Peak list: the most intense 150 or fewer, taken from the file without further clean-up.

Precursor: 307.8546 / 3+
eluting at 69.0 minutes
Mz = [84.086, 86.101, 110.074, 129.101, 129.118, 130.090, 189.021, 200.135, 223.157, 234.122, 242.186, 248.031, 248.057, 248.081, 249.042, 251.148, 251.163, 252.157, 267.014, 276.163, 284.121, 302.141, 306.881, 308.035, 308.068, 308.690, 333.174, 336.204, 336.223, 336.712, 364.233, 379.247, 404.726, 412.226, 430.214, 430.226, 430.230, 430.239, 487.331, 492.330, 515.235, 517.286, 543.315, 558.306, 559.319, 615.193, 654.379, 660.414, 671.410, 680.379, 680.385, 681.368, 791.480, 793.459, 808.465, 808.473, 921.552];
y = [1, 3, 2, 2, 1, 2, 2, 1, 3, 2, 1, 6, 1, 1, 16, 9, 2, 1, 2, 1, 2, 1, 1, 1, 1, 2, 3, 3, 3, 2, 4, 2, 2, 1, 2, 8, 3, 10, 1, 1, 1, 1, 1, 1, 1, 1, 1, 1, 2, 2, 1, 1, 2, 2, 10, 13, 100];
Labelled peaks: 333.174 [y3 +GEK] | 430.230 [y4 +P] | 671.410 [y6 +LK] | 336.204 [y6++] | 808.465 [y7 +H] | 251.148 [b2 +LH] | 364.233 [b3 +L] | 492.330 [b4 +K] | 129.101 [y1-H2O] | 654.379 [y6-NH3] | 223.157 [a2] | 921.552 [p] | 110.074 [immonium H]
Interpretation: LHLKPGEK (0.99)
Formula: C42H72N12O11; Error: -2.6 ppm; Explained intensity: 57%; Backbone bonds with an ion: 5 of 7; Measured neutral mass: 920.542 Da

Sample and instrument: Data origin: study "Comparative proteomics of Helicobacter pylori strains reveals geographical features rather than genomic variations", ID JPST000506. Sample conditions: organism: Helicobacter pylori. Cleavage enzyme: trypsin.